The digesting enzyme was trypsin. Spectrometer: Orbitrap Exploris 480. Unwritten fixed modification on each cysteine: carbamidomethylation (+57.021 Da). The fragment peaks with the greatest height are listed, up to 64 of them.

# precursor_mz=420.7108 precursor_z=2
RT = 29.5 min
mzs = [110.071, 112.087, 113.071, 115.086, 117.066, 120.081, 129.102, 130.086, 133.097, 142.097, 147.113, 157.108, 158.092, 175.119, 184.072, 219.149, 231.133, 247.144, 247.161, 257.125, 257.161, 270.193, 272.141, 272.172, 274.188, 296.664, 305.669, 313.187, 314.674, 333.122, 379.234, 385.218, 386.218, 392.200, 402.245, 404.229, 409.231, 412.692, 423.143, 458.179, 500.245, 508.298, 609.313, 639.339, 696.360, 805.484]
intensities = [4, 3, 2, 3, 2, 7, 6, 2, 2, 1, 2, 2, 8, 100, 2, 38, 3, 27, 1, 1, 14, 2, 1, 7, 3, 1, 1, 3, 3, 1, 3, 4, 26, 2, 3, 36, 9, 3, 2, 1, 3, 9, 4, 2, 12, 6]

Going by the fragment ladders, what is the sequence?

The neutral mass calculated from the precursor m/z 420.7108 and charge 2+ is 839.407 Da.

From a start of water plus a proton (19.018), the y ions read from the C-terminal end:
y1 175.119: +156.101 = R
y2 272.172: +97.053 = P
y3 409.231: +137.059 = H
y4 508.298: +99.067 = V
y5 639.339: +131.041 = M
y6 696.360: +57.021 = G
Remaining mass between the last y ion and MH+: 144.05 = a mass that would fit G + S

Partial sequence: [144.05]GMVHPR.

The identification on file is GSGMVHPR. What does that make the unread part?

144.05: GS, 144.053 by calculation
Calculated mass 839.407 Da; observed 839.407 Da.

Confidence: very strong
Peak labels:
* 110.07 = Imm-H
* 112.09 = Imm-R-NH3
* 117.07 = a2
* 157.11 = y1-H2O
* 158.09 = y1-NH3
* 175.12 = y1
* 184.07 = b3-H2O
* 272.17 = y2
* 333.12 = b4
* 392.20 = y7++
* 409.23 = y3
* 508.30 = y4
* 639.34 = y5
* 696.36 = y6